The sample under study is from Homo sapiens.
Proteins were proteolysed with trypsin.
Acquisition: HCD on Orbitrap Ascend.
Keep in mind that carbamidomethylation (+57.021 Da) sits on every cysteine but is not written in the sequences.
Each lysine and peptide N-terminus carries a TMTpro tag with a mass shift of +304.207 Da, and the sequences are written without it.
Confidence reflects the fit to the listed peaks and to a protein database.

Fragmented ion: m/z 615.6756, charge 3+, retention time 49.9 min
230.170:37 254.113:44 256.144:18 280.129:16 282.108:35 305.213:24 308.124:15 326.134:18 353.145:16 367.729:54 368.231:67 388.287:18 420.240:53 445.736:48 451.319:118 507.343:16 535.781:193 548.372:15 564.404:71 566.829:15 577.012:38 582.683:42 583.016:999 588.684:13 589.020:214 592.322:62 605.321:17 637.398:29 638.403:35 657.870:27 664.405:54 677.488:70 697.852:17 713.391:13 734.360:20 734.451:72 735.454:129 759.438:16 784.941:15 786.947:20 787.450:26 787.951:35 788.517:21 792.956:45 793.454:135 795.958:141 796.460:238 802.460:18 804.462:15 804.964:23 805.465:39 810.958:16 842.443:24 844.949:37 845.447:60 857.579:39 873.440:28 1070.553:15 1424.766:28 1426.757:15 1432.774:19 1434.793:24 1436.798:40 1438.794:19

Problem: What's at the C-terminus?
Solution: K = lysine.

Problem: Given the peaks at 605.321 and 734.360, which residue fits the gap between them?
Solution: The spacing of 129.039 matches glutamate (E), whose residue mass is 129.043.

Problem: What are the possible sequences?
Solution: DGQERPT(+79.97)ILK
Reliability: 99%
Next best: n/a

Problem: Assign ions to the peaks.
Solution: 305.21 tag ion | 420.24 b1 | 445.74 b5 2+ | 451.32 y1 | 507.34 y6-H3PO4 2+ | 535.78 b7-H3PO4 2+ | 564.40 y2 | 583.02 prec-H3PO4 3+ | 592.32 b8-H3PO4 2+ | 605.32 b3 | 664.41 y9-H3PO4 2+ | 677.49 y3 | 697.85 b9 2+ | 713.39 y9 2+ | 734.36 b4 | 857.58 y5-H3PO4 | 873.44 b5-NH3 | 1070.55 b7-H3PO4